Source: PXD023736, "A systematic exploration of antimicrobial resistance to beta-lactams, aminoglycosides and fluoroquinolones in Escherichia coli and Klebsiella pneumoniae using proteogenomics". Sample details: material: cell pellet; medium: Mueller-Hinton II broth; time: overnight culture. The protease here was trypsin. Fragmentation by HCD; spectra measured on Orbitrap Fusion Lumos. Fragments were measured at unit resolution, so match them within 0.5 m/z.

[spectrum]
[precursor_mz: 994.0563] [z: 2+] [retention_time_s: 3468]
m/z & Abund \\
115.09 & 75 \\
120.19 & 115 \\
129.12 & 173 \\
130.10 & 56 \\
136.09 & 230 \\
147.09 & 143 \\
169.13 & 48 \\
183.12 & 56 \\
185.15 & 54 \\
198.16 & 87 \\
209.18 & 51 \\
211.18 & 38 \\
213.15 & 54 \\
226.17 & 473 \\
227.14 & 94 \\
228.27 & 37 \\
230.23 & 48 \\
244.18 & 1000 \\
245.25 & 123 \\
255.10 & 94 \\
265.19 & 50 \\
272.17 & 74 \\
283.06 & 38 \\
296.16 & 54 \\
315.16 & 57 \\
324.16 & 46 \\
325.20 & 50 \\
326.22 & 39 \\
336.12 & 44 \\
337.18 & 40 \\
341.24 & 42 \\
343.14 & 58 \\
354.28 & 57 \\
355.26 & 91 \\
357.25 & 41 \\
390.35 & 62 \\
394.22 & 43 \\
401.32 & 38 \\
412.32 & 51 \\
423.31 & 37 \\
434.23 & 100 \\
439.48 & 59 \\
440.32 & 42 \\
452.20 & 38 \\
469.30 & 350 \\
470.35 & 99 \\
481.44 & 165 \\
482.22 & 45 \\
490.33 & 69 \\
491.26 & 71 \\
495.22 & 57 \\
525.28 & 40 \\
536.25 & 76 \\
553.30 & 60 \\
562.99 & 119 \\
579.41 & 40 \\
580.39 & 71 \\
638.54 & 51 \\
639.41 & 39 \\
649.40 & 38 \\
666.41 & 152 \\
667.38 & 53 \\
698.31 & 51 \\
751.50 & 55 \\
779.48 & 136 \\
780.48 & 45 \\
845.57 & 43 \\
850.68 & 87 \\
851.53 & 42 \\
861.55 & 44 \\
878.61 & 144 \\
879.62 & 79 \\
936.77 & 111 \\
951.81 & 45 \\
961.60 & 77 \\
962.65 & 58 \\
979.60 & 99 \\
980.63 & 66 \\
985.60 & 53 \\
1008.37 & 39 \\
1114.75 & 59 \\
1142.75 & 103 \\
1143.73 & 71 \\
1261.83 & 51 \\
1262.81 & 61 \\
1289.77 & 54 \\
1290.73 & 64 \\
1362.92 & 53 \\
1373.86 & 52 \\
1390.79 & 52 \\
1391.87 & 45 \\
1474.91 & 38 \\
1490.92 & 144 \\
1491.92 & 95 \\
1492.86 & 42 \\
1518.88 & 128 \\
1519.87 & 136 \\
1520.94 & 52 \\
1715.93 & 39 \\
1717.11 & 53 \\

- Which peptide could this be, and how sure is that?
  DRAPLILVTYFTQPQPK
Assignment confidence: 99%

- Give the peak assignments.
  120.19 imm. F | 129.12 y1-H2O+ | 136.09 imm. Y | 147.09 y1+ | 226.17 y2-H2O+ | 244.18 y2+ or a2+ | 255.10 b2-NH3+ | 272.17 b2+ | 315.16 a3+ | 325.20 b3-H2O+ | 343.14 b3+ | 354.28 y3-H2O+ | 355.26 y3-NH3+ | 412.32 a4+ | 423.31 b4-NH3+ | 452.20 y4-NH3+ | 469.30 y4+ | 470.35 y4+ iso1 | 481.44 b9-H2O++ | 525.28 a5+ | 536.25 b5-NH3+ | 553.30 b5+ | 562.99 b10-H2O++ | 579.41 y5-H2O+ | 580.39 y5-NH3+ | 649.40 b6-NH3+ | 666.41 b6+ | 667.38 b6+ iso1 | 698.31 y6+ | 751.50 a7+ | 779.48 b7+ | 780.48 b7+ iso1 | 845.57 y7+ | 861.55 b8-NH3+ | 878.61 b8+ | 879.62 b8+ iso1 | 936.77 y16++ | 961.60 b9-H2O+ | 979.60 b9+ | 980.63 b9+ iso1 | 1142.75 b10+ | 1143.73 b10+ iso1 | 1289.77 b11+ | 1373.86 b12-NH3+ | 1390.79 b12+ | 1391.87 b12+ iso1 | 1490.92 a13+ | 1518.88 b13+ | 1519.87 b13+ iso1

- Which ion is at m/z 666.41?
  m/z 666.41 is labelled b6+, which refers to the first 6 residues (DRAPLI), charge 1+.

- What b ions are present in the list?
  b2, b3, b5, b6, b7, b8, b9, b10, b11, b12 and b13.

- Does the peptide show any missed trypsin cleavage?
  Yes, 1: after R2.

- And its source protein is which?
  Beta-lactamase (blaCTX-M-15, A0A348AW30), residues 256 to 272.